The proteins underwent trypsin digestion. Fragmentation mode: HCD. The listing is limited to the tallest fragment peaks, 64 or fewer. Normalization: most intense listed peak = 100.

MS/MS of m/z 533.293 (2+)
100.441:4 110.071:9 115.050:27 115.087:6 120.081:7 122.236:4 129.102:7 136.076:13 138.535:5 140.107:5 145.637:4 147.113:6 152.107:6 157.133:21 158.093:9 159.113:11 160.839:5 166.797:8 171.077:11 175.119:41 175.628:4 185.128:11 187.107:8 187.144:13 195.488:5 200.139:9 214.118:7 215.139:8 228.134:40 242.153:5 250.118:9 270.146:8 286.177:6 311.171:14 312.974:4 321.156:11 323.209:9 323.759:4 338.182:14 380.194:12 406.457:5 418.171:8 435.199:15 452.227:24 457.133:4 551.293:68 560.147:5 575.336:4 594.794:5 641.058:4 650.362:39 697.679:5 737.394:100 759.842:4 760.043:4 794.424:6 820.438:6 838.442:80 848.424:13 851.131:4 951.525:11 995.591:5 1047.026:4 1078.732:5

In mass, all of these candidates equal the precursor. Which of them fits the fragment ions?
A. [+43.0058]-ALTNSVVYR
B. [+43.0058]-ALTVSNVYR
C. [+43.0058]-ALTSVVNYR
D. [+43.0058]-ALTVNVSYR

The answer is [+43.0058]-ALTSVVNYR, option C.

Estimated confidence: near certain, 99%
Assignments:
* 175.119 = y1
* 338.182 = y2
* 452.227 = y3
* 551.293 = y4
* 650.362 = y5
* 737.394 = y6
* 838.442 = y7
* 951.525 = y8
* 115.050 = b1
* 228.134 = b2
* 158.093 = y1-NH3
* 321.156 = y2-NH3
* 435.199 = y3-NH3
* 820.438 = y7-H2O
* 311.171 = b3-H2O
* 200.139 = a2
* 159.113 = internal SV-CO
* 187.107 = internal SV
* 187.144 = internal LT-CO
* 214.118 = internal VN
* 215.139 = internal LT
* 286.177 = internal SVV
* 136.076 = immonium Y